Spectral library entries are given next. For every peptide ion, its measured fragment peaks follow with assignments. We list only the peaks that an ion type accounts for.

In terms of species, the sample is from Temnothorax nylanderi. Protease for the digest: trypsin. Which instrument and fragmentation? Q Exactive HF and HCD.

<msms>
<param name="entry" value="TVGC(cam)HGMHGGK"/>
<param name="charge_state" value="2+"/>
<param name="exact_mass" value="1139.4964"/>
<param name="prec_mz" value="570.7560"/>
<m_z>129.103 173.128 201.124 261.157 398.215 470.698 520.230 586.278 723.336 883.357 940.390</m_z>
<RelativeIntensity>13 100 15 20 19 32 11 19 23 13 48</RelativeIntensity>
<annotation>"y1-H2O" "a2" "b2" "y3" "y4" "y9²⁺" "y10²⁺" "y6" "y7" "y8" "y9"</annotation>
</msms>
Assignment confidence: 99%